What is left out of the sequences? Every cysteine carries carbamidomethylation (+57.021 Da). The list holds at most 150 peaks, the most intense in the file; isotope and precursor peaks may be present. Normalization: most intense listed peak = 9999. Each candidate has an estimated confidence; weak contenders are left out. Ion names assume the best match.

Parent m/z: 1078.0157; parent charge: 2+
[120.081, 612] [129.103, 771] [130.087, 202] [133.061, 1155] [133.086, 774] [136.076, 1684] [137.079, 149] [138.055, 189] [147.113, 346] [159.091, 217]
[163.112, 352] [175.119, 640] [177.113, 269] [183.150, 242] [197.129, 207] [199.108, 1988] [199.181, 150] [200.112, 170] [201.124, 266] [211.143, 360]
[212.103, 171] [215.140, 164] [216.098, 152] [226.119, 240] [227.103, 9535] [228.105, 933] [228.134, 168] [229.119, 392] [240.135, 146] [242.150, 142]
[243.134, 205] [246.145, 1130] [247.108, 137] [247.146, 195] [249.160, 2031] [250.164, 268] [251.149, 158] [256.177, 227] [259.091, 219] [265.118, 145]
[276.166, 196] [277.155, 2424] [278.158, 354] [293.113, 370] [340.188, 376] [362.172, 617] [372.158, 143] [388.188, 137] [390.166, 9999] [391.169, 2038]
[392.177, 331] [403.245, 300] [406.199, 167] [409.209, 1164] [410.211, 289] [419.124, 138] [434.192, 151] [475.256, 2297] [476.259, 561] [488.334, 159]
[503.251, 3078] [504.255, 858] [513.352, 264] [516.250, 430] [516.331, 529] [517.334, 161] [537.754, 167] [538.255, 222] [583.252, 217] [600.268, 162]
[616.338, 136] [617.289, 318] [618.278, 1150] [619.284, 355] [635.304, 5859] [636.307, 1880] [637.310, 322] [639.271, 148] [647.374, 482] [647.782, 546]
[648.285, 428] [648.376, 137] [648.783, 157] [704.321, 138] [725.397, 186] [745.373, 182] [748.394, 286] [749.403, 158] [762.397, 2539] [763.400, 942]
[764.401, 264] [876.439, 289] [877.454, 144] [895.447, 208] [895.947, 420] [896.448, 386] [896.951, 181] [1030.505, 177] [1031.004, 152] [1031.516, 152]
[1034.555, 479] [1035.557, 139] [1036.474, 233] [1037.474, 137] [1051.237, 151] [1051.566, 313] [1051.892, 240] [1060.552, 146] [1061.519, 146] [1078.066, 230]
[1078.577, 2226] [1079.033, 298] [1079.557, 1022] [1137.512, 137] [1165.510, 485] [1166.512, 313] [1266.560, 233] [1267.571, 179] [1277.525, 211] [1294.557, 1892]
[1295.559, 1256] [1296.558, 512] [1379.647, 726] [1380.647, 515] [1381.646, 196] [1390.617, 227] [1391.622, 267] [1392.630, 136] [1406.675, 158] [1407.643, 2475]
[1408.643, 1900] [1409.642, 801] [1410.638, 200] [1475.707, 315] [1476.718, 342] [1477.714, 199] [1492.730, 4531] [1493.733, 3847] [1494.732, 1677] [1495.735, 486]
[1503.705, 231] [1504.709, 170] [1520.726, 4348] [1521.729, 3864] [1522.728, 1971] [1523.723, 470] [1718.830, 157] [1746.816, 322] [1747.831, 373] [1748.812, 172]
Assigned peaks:
ion	m/z
y1	133.061
y2	246.145
y3	409.209
y4	538.255
y5	635.304
y6	748.394
b2	256.177
b3	403.245
b4	516.331
b5	647.374
b6	762.397
b7	876.439
b8	1036.474
b9	1165.510
b10	1294.557
b10^2+	647.782
b11	1407.643
b11^2+	704.321
b12	1520.726
b14	1746.816
y2-18	228.134
y2-17	229.119
y5-18	617.289
y5-17	618.278
b6-17	745.373
b10-17	1277.525
b10-17^2+	639.271
b11-17	1390.617
b12-17	1503.705
a4	488.334
a9	1137.512
a10	1266.560
a11	1379.647
a12	1492.730
a14	1718.830
internal IPE	340.188
internal PEY-18	372.158
internal EYL-18	388.188
internal PEY	390.166
internal EYL	406.199
internal CEE	419.124
internal IPEY	503.251
imm. F	120.081
imm. Y	136.076
imm. Y M+1	137.079
y2 M+1	247.146
internal PEY M+1	391.169
y3 M+1	410.211
internal IPEY M+1	504.255
b4 M+1	517.334
y5-17 M+1	619.284
y5 M+1	636.307
y5 M+2	637.310
b10^2+ M+1	648.285
b5 M+1	648.376
b10^2+ M+2	648.783
y6 M+1	749.403
b6 M+1	763.400
b6 M+2	764.401
b8 M+1	1037.474
b9 M+1	1166.512
a10 M+1	1267.571
b10 M+1	1295.559
b10 M+2	1296.558
a11 M+1	1380.647
a11 M+2	1381.646
b11-17 M+1	1391.622
b11-17 M+2	1392.630
b11 M+1	1408.643
b11 M+2	1409.642
b11 M+3	1410.638
a12 M+1	1493.733
a12 M+2	1494.732
a12 M+3	1495.735
b12-17 M+1	1504.709
b12 M+1	1521.729
b12 M+2	1522.728
b12 M+3	1523.723
b14 M+1	1747.831
ID: RVFIMDNCEELIPEYLN
Estimated probability: 99%
Molecular formula: C95H147N23O30S2
Cleavages seen: 15 of 16
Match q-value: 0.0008
Taxon: Homo sapiens

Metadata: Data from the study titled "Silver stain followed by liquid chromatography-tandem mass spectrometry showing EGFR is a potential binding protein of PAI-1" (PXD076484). Sample source (organism): Homo sapiens. Proteolysis: trypsin. Run on Q Exactive Plus, fragmented with HCD.